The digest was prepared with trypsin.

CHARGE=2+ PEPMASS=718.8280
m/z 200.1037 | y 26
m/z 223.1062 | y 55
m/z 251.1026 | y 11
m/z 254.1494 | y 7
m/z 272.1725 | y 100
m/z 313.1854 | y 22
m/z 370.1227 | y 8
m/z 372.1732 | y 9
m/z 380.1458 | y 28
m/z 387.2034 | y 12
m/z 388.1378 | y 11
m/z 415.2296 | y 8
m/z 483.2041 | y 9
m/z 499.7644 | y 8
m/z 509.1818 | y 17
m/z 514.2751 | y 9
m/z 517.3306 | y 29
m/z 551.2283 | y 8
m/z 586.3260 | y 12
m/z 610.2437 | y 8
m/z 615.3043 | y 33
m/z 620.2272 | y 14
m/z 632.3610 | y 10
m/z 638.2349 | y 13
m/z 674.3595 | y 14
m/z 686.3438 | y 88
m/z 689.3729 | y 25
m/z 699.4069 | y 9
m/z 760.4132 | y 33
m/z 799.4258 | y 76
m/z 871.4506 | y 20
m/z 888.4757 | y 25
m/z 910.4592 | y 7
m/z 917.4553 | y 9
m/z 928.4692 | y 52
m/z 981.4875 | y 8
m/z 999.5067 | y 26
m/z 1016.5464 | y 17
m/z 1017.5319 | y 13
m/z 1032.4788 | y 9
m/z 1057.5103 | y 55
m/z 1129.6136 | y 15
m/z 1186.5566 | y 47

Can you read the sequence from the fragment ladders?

The neutral mass of the precursor (m/z 718.8280, 2+) is 1435.641 Da.

y ladder (C-terminus first), start = water + proton (19.018):
y2 272.1725: +253.1547 = a gap consistent with P + R
y3 387.2034: +115.0309 = D
y ion 615.3043: +228.1009 = a gap consistent with D + L/I, or E + V, or M + P, or N + N
y ion 686.3438: +71.0395 = A
y ion 799.4258: +113.0820 = L/I
y ion 928.4692: +129.0434 = E
y ion 1057.5103: +129.0411 = E
y ion 1186.5566: +129.0463 = E
Step from the last y ion to MH+: 250.09 = a gap consistent with S + Y

b ladder, read from the N-terminal end, beginning with a proton (1.007):
b2 251.1026: +250.0953 = a gap consistent with S + Y
b3 380.1458: +129.0432 = E
b4 509.1818: +129.0360 = E
b5 638.2349: +129.0531 = E

Together the steps give [gap 250.0953]EEELA[gap 228.1009]D[gap 253.1547], with each open stretch written as its mass. Mass does not tell L from I, so L stands for either.

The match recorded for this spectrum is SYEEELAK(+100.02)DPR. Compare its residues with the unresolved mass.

- SY: calculated 250.095, observed 250.0953
- K(+100.02): calculated 228.111, observed 228.1009
- PR: calculated 253.154, observed 253.1547
The peptide's calculated mass is 1435.647 Da.

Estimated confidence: 0.90
Fragment ions: 223.1062 = a2, 251.1026 = b2, 272.1725 = y2, 372.1732 = internal-EEL, 380.1458 = b3, 387.2034 = y3, 509.1818 = b4, 615.3043 = y4, 620.2272 = b5-H2O, 638.2349 = b5, 686.3438 = y5, 799.4258 = y6, 910.4592 = y7-H2O, 928.4692 = y7, 1057.5103 = y8, 1186.5566 = y9